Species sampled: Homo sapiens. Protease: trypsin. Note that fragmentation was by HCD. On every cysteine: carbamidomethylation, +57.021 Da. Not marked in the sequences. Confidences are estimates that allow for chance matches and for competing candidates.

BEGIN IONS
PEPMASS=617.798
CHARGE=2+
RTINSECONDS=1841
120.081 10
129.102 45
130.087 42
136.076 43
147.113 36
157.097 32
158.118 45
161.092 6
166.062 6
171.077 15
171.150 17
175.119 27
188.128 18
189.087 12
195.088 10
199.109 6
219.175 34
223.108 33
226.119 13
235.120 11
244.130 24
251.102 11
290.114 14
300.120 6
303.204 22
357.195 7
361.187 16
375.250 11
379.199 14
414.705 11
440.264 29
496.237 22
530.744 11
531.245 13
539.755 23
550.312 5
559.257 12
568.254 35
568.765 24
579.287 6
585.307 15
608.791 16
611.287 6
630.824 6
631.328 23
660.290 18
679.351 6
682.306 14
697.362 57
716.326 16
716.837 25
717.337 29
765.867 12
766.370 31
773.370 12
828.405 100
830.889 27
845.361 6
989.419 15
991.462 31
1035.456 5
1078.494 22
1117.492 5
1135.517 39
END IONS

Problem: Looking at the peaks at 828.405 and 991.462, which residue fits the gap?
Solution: Observed 163.057, residue mass 163.063, matched to tyrosine (Y).

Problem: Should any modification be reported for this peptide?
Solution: Modifications to report: none.

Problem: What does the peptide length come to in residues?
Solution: 11 residues in total.

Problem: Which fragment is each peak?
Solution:
a2 129.102
y1-17 130.087
imm. Y 136.076
y1 147.113
b2 157.097
int HG 195.088
int SY-28 223.108
b3-18 226.119
b3 244.130
int SY 251.102
y3 303.204
y7^2+ 414.705
y4 440.264
y8^2+ 496.237
y9-18^2+ 530.744
y9-17^2+ 531.245
y9^2+ 539.755
y10-18^2+ 559.257
precursor-18^2+ 608.791
y6-18 679.351
y6 697.362
y7 828.405
b9 989.419
y8 991.462
y9 1078.494
y10 1135.517

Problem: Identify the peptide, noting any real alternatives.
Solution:
1. VGSYMEQHGVK, probability 99%

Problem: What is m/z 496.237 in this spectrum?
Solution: Identity of m/z 496.237: y8^2+ - the last 8 residues (YMEQHGVK), charge 2+.

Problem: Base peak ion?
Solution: m/z 828.405 is y7: the last 7 residues (MEQHGVK), charge 1+.